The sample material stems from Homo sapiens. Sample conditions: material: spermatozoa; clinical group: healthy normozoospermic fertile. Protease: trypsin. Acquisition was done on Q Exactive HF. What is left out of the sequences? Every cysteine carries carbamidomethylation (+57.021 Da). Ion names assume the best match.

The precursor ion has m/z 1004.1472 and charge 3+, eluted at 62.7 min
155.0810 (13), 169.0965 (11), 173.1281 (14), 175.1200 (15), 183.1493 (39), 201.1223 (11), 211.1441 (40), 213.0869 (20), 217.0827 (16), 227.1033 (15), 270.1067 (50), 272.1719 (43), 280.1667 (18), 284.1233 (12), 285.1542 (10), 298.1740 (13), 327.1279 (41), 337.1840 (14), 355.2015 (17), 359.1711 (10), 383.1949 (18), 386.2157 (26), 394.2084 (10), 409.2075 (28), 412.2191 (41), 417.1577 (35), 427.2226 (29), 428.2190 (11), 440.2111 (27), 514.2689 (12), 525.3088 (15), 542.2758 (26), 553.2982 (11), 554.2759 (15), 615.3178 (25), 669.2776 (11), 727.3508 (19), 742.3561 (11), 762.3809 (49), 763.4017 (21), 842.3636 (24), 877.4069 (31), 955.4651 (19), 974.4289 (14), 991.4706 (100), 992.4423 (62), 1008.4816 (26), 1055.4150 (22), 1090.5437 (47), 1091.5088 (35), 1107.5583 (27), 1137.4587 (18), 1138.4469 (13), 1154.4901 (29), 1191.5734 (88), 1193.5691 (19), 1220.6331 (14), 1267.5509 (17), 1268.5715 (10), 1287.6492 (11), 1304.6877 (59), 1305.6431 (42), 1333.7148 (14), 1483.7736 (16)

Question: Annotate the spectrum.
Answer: 175.1200 -> y1, 272.1719 -> y2, 386.2157 -> y3, 514.2689 -> y4, 615.3178 -> y5, 762.3809 -> y6, 877.4069 -> y7, 991.4706 -> y8, 1090.5437 -> y9, 1191.5734 -> y10, 359.1711 -> b3, 669.2776 -> b5, 1055.4150 -> b8, 1154.4901 -> b9, 1267.5509 -> b10, 974.4289 -> y8-NH3, 1287.6492 -> y11-NH3, 1137.4587 -> b9-NH3, 270.1067 -> int(GPD), 327.1279 -> int(GPDG), 383.1949 -> int(IGPD)

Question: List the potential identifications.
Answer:
#1 MLNYM[+15.9949]EQEVIGPDGIITVNDFTQNPR (95%)

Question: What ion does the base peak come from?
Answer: m/z 991.4706 is labelled y8, which refers to the last 8 residues (NDFTQNPR), charge 1+.

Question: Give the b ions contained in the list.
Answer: b3, b5, b8, b9 and b10.

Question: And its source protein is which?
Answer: Ropporin-1A (ROPN1, Q9HAT0), residues 183 to 208.